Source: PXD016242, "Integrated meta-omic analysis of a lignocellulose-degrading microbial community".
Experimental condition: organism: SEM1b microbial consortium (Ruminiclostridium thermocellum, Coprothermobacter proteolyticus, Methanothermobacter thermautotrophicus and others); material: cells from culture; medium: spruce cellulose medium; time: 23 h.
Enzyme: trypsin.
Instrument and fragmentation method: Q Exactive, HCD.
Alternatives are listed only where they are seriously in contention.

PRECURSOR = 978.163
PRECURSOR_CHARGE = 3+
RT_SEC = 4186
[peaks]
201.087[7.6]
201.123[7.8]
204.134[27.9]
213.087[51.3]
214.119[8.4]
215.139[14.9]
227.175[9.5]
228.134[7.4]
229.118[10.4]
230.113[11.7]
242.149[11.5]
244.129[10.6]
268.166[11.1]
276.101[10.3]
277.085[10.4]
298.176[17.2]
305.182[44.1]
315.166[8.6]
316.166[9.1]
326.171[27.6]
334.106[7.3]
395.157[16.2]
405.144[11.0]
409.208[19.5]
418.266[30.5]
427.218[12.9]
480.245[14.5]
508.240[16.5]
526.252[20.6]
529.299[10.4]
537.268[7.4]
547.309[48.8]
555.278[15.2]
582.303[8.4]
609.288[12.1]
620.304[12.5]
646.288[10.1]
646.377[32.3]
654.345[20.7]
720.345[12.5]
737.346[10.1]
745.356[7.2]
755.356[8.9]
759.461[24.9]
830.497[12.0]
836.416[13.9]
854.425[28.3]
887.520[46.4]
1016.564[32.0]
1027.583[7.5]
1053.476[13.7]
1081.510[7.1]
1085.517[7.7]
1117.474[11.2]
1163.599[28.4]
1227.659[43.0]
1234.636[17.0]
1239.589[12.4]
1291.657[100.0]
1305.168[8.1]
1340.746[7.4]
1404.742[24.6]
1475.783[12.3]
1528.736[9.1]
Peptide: EAPDITQVGSTWTAAIGAM(+15.99)EGALVELTGK
Certainty: 99%
Share of listed intensity explained: 82%
Protein: Extracellular solute-binding protein family 1 (Cthe_1020, A3DE73)
Termini: one end was not made by the enzyme
Order not shown by the fragments: E1-A2, P3-I5, T6-Q7, G9-A14, G28-K29
Ion assignments:
1291.657 → y13
213.087 → PD internal
547.309 → y5
887.520 → y9
305.182 → y3
1227.659 → y13-64
646.377 → y6
1016.564 → y10
418.266 → y4
1163.599 → y11
854.425 → b8
204.134 → y2
326.171 → PDI internal
759.461 → y7
1404.742 → y14
654.345 → PDITQV internal
526.252 → b5
1234.636 → y12
508.240 → b5-18
395.157 → b4-18
555.278 → PDITQ internal
215.139 → IT internal
836.416 → b8-18
427.218 → PDIT internal
1475.783 → y15
609.288 → b6-18
830.497 → y8
230.113 → TQ internal
242.149 → AIG internal
405.144 → GAM(+15.99)E internal
244.129 → VGS internal
277.085 → M(+15.99)E internal
229.118 → DI internal
529.299 → y5-18
276.101 → GAM(+15.99) internal
737.346 → b7-18
1528.736 → b15
755.356 → b7
582.303 → y11^2
201.123 → y4-17^2
201.087 → b2
228.134 → QV internal
1340.746 → y14-64
334.106 → M(+15.99)EG internal
1081.510 → b11-18